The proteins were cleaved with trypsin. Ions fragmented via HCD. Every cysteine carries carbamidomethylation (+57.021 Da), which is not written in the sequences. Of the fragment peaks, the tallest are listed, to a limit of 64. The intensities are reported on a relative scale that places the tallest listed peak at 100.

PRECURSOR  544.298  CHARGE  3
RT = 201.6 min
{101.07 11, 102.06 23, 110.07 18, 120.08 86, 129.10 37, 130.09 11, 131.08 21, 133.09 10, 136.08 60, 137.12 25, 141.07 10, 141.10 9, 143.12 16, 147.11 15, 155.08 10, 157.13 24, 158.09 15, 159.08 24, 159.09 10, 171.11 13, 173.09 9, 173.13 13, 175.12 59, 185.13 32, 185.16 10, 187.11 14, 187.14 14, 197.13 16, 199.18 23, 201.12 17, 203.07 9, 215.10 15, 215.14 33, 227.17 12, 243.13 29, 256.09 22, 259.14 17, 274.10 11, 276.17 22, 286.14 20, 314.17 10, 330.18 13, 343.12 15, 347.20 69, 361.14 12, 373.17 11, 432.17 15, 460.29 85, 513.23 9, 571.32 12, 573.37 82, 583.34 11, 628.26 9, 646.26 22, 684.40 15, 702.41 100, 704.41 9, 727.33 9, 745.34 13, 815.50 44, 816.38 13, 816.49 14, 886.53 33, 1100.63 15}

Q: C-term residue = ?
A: The residue is arginine (R).

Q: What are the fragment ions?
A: 175.12 [y1 +R], 276.17 [y2 +T], 347.20 [y3 +A], 460.29 [y4 +L], 573.37 [y5 +I], 702.41 [y6 +E], 815.50 [y7 +I], 886.53 [y8 +A], 1100.63 [y10 +DV], 159.08 [b2 +AS], 274.10 [b3 +D], 361.14 [b4 +S], 646.26 [b7 +AVD], 745.34 [b8 +V], 816.38 [b9 +A], 158.09 [y1-NH3], 259.14 [y2-NH3], 330.18 [y3-NH3], 684.40 [y6-H2O], 141.07 [b2-H2O], 256.09 [b3-H2O], 343.12 [b4-H2O], 513.23 [b6-H2O], 628.26 [b7-H2O], 727.33 [b8-H2O], 131.08 [a2], 143.12 [AV-CO internal], 155.08 [AT-H2O internal], 157.13 [AI-CO internal], 171.11 [AV internal], 173.09 [AT internal], 185.13 [AI internal], 187.11 [VD-CO internal], 199.18 [IL-CO internal], 203.07 [SD internal], 215.10 [VD internal], 215.14 [IE-CO internal], 227.17 [IL internal], 243.13 [IE internal], 286.14 [AVD internal], 314.17 [VDV internal], 373.17 [DSAV internal], 102.06 [imm. E]

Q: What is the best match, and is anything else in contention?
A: {"ASDSAVDVAIEILATR": "99%"}

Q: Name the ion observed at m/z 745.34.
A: m/z 745.34 is labelled b8, which refers to the first 8 residues (ASDSAVDV), charge 1+.

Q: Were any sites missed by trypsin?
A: There are none.

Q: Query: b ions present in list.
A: b2, b3, b4, b7, b8 and b9.